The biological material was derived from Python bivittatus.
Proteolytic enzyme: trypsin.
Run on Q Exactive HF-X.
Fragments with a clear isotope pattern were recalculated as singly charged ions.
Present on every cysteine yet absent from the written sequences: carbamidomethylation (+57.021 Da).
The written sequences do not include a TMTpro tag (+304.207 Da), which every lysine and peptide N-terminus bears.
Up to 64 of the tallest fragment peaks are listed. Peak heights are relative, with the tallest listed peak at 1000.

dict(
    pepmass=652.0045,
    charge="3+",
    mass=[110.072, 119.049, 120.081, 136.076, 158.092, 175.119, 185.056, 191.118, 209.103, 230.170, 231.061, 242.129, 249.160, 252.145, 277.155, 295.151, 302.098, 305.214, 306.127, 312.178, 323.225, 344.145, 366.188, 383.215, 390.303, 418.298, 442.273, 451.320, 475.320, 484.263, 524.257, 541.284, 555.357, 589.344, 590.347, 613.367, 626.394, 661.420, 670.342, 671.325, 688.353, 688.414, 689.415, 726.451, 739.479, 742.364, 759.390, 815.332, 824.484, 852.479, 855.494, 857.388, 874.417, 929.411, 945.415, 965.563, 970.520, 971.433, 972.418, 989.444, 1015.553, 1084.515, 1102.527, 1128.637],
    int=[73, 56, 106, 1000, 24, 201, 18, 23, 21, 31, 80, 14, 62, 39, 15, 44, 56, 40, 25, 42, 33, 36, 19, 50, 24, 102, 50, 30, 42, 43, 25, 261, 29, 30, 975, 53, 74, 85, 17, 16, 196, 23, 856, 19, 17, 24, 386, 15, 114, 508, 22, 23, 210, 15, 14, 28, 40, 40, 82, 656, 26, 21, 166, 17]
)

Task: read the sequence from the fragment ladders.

The precursor ion (m/z 652.0045, charge 3+) has a neutral mass of 1952.992 Da.

y ladder as read from the C-terminus, with water plus a proton (19.018) as the base:
y1 175.119: +156.101 = R
y2 312.178: +137.059 = H
y3 383.215: +71.037 = A
y4 484.263: +101.048 = T
y5 541.284: +57.021 = G
y6 688.353: +147.069 = F
y7 759.390: +71.037 = A
y8 874.417: +115.027 = D
y9 989.444: +115.027 = a mass that would fit D
y10 1102.527: +113.083 = L/I
Going from the last y ion to the whole peptide (MH+): 851.47 = unidentified residues

b series, read from the N-terminus, starting from a proton (1.007):
b1 418.298: +417.291 = L/I with the terminal +304.21
b2 475.320: +57.022 = G
b3 590.347: +115.027 = D
b4 689.415: +99.068 = V
b5 852.479: +163.064 = Y
b6 965.563: +113.084 = L/I

Combined: LGDVYL(115.027 Da)DAFGTAHR. These steps give only the mass of each gap. Mass does not tell L from I, so L stands for either.

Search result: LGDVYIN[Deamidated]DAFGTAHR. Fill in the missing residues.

115.027 Da is N[Deamidated], whose residues add up to 115.027.
The whole peptide comes to 1952.992 Da, against 1952.992 measured.

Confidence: 99%
Peak identities:
y1	175.119
y2	312.178
y3	383.215
y4	484.263
y5	541.284
y6	688.353
y7	759.390
y8	874.417
y9	989.444
y10	1102.527
b1	418.298
b2	475.320
b3	590.347
b4	689.415
b5	852.479
b6	965.563
y1-NH3	158.092
y2-NH3	295.151
y3-NH3	366.188
y5-NH3	524.257
y6-H2O	670.342
y6-NH3	671.325
y7-NH3	742.364
y8-NH3	857.388
y9-H2O	971.433
y9-NH3	972.418
y10-H2O	1084.515
a1	390.303
a4	661.420
a5	824.484
int. AH	209.103
int. N[Deamidated]D	231.061
int. YI-CO	249.160
int. YI	277.155
int. N[Deamidated]DA	302.098
int. IN[Deamidated]D	344.145
immonium H	110.072
immonium F	120.081
immonium Y	136.076
whole tag	305.214